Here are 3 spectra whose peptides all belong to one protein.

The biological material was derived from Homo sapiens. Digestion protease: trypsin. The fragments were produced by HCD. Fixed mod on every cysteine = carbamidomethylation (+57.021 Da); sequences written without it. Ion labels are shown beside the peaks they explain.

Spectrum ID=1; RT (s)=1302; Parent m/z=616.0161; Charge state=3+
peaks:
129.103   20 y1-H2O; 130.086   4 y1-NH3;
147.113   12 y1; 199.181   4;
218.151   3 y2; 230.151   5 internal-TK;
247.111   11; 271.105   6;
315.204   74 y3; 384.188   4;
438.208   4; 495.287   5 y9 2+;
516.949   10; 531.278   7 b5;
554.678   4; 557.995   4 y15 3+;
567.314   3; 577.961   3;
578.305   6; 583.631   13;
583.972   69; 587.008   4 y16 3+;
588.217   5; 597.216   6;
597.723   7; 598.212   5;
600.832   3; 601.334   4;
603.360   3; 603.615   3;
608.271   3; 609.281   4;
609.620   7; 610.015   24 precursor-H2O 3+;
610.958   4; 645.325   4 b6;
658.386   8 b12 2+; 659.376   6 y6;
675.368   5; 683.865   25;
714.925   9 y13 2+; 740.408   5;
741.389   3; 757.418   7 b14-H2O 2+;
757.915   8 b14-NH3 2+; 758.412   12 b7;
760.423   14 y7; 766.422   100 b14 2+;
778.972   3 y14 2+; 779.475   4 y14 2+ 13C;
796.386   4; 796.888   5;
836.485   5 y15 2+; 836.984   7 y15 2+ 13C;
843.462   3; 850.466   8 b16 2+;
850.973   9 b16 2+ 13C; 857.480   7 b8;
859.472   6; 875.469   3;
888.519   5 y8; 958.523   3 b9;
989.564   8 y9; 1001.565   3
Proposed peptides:
1. SSDKLNLVTKTKTDPAK - near certain, 99%

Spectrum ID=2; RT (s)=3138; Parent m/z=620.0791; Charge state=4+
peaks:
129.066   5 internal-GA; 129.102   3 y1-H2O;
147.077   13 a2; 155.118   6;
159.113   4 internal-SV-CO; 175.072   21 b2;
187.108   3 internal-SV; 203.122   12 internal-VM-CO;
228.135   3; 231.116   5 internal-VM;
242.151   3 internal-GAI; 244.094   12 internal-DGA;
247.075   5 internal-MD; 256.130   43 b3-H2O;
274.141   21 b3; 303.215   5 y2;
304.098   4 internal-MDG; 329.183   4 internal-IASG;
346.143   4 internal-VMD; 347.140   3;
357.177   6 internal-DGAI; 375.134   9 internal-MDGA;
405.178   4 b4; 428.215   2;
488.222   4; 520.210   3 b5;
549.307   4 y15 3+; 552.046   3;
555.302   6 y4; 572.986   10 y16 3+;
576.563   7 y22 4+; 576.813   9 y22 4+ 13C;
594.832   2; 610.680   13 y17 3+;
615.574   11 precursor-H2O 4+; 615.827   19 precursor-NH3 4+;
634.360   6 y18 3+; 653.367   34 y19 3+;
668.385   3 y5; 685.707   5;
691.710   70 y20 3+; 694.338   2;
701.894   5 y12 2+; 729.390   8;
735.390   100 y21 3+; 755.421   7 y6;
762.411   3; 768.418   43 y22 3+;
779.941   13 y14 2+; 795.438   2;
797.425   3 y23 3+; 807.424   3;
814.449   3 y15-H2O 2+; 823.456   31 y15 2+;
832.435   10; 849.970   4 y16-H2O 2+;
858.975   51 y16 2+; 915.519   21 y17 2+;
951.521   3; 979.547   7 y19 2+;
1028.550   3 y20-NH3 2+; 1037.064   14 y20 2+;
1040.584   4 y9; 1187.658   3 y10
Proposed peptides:
1. SSVMDGAIASGVSKFATLSLHDRK - near certain, 99%

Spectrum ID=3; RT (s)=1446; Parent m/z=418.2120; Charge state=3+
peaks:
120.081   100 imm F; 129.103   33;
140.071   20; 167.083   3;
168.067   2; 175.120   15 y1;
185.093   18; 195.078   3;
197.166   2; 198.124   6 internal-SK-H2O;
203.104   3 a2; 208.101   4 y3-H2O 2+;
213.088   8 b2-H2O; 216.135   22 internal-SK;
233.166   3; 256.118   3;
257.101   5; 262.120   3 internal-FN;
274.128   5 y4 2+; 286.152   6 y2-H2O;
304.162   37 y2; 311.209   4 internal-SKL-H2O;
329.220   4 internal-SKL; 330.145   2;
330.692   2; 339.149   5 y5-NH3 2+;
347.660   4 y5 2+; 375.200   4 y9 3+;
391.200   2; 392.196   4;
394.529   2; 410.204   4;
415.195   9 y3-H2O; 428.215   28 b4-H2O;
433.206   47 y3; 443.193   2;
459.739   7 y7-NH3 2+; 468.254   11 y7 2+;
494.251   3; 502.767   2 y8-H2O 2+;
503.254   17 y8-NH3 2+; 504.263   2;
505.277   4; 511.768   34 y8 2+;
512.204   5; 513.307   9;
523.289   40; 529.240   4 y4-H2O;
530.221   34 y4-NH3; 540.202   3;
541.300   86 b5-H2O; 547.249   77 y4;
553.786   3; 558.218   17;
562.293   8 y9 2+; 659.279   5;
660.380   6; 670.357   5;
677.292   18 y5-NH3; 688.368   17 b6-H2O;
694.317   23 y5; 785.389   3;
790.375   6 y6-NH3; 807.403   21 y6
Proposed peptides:
1. ETSKLFNEER - near certain, 99%

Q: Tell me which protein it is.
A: WD repeat-containing protein 20 (WDR20, Q8TBZ3).

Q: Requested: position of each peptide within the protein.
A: ETSKLFNEER (136-145), SSVMDGAIASGVSKFATLSLHDRK (447-470), SSDKLNLVTKTKTDPAK (491-507).

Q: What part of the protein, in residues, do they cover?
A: They cover 9% of the protein, 51 of its 569 residues.